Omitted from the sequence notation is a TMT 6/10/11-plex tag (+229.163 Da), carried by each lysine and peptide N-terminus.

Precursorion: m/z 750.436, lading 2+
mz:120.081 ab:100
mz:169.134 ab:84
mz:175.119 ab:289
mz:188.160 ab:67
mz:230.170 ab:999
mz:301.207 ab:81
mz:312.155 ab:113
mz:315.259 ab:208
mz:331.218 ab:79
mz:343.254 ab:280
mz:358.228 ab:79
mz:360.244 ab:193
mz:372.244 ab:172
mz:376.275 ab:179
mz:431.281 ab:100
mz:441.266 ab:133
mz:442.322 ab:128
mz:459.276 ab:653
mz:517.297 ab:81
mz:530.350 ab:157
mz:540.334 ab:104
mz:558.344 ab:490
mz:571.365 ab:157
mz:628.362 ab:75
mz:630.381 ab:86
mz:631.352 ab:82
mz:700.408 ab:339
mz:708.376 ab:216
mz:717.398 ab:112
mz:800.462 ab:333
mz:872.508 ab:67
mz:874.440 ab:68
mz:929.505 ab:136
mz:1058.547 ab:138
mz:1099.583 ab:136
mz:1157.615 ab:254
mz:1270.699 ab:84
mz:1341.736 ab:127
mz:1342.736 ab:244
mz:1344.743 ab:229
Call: IVEEPTSNIIR (prob. 99%)
PTMs: only the fixed ones; Calculated mass: 1498.8558 Da; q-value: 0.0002; Species: Drosophila melanogaster; Neutral mass: 1498.857 Da; Residues the ladder does not order: P5-N8
Explained peaks: y1 +R (175.119), y7 (800.462), y8 +E (929.505), y9 +E (1058.547), y10 +V (1157.615), b1 +I (343.254), b2 +V (442.322), b3 +E (571.365), b4 +E (700.408), b8 (1099.583), a1 (315.259), tag ion (230.170)

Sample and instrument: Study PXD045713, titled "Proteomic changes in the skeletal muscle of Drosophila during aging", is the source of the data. The biological material was derived from Drosophila melanogaster. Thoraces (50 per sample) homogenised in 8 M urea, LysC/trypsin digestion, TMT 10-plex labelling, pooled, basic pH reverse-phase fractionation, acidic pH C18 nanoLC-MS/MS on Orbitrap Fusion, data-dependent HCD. Protein digestion was performed with trypsin. Fragmentation was carried out by HCD, with Orbitrap Fusion as the instrument.